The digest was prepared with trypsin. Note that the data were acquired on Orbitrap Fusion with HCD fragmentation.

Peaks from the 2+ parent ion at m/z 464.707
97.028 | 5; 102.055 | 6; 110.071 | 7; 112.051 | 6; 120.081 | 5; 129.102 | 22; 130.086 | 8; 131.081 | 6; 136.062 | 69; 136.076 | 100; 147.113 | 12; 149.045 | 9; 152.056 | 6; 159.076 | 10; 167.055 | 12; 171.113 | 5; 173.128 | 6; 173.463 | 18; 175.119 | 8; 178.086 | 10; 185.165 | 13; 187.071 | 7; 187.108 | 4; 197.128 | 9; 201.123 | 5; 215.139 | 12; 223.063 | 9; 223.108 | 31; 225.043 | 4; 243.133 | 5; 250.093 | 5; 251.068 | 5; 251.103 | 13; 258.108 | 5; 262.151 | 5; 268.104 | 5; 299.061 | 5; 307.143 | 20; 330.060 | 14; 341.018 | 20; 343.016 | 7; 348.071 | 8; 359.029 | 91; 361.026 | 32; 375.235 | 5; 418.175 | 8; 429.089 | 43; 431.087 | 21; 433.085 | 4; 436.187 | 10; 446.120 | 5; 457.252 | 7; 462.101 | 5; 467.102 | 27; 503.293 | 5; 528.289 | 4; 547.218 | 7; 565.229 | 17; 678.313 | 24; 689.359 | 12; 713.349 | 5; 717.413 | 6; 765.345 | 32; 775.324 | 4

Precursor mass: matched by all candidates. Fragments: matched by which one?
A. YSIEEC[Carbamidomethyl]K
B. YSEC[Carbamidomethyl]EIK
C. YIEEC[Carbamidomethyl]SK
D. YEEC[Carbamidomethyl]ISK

It's A: YSIEEC[Carbamidomethyl]K.

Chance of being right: 98%
Peak annotations: 136.076 = Y immonium | 765.345 = y6 | 223.108 = a2 | 678.313 = y5 | 129.102 = y1-18 | 307.143 = y2 | 565.229 = y4 | 251.103 = b2 | 147.113 = y1 | 436.187 = y3 | 130.086 = y1-17 | 418.175 = y3-18 | 547.218 = y4-18 | 102.055 = E immonium